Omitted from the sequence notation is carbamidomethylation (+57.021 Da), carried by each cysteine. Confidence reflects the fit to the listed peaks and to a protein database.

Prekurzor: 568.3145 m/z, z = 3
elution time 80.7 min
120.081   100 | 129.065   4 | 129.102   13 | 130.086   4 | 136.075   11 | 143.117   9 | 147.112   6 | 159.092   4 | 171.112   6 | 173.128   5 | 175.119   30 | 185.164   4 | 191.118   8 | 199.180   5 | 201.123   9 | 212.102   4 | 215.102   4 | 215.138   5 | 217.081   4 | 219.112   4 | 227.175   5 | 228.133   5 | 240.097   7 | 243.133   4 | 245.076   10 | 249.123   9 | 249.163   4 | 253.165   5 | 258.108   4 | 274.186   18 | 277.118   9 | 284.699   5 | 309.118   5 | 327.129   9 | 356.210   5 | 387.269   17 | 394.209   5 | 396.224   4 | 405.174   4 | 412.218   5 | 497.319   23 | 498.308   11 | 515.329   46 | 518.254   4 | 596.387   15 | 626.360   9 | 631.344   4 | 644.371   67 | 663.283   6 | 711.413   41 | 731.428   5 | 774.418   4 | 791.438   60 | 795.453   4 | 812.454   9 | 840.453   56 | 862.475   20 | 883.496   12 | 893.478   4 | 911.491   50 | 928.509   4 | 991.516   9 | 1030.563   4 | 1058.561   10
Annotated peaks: 175.12 y1, 274.19 y2, 387.27 y3, 515.33 y4, 644.37 y5, 791.44 y6, 396.22 y6 2+, 862.48 y7, 991.52 y8, 497.32 b4, 249.16 b4 2+, 596.39 b5, 711.41 b6, 356.21 b6 2+, 840.45 b7, 911.49 b8, 1058.56 b9, 626.36 y5-H2O, 774.42 y6-NH3, 253.17 b2-NH3, 412.22 b7-NH3 2+, 893.48 b8-H2O, 883.50 a8, 1030.56 a9, 191.12 internal AF-CO, 215.10 internal VD, 217.08 internal DE-CO, 219.11 internal AF, 228.13 internal LN, 240.10 internal EQ-H2O, 245.08 internal DE, 249.12 internal FE-CO, 258.11 internal EQ, 277.12 internal FE, 405.17 internal FEQ, 120.08 Imm-F
Assignment: LRLNVDEAFEQLVR with an M+1 precursor
Match confidence: fairly confident
Calculated mass: 1700.9210 Da
Matched intensity: 81%
Neutral mass: 1701.922 Da (M+1 peak)
Residues the ladder does not order: L1-N4

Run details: The origin of the sample is Homo sapiens. Sample conditions: material: lung tissue; clinical group: adjacent non-malignant lung tissue; method: nanoLC-MS/MS, Q Exactive Plus, data-dependent, label-free. Proteins were digested with trypsin. These are HCD spectra.